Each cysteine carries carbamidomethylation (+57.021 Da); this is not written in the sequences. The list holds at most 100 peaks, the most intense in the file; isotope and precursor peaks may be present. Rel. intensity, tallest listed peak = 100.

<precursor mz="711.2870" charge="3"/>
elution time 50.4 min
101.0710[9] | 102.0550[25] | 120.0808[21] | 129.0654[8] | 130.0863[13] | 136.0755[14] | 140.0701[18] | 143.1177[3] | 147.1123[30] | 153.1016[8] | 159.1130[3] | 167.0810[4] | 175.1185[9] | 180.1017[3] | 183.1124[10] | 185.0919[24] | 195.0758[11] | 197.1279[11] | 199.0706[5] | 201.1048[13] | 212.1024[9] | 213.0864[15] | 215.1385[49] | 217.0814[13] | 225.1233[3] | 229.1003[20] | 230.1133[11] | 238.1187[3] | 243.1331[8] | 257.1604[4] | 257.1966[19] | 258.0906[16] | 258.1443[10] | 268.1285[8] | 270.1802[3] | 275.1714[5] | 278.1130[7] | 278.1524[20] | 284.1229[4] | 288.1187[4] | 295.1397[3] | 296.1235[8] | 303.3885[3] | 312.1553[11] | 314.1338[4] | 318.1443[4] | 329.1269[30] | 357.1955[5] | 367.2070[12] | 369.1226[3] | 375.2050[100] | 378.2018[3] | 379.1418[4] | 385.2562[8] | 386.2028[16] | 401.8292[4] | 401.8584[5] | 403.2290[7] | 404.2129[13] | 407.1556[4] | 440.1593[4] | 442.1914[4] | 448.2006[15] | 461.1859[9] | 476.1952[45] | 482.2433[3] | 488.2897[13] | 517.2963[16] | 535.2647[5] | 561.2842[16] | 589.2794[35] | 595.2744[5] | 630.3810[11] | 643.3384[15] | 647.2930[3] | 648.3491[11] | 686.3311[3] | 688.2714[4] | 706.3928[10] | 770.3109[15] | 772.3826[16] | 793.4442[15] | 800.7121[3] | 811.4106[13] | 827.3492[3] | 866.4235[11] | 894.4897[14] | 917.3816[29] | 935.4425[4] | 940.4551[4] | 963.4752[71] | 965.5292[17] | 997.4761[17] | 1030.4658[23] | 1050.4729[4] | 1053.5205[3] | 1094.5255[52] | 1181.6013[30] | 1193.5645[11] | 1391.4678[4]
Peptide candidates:
1. CSGAGDASNFDDYEEEPLR, fairly confident, 90%
Mods: only the fixed ones
Chemical formula: C87H126N24O37S
Backbone bonds with an ion: 6 of 18
Protein's organism: Schistosoma mansoni
Neutral mass: 2130.839 Da
Fragment matches: 102.0550: imm. E; 120.0808: imm. F; 136.0755: imm. Y; 175.1185: y1; 385.2562: y3; 643.3384: y5; 772.3826: y6; 935.4425: y7; 1050.4729: y8

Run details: Material from Schistosoma mansoni was analysed. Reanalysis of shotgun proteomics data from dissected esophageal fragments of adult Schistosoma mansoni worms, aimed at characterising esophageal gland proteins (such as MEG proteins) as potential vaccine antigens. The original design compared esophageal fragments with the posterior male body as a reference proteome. Sample conditions: material: esophageal fragment of adult worm; time: adult, 45 days after mouse infection. The protein sample was treated with trypsin for digestion. Mass spectrometer used: Q Exactive HF.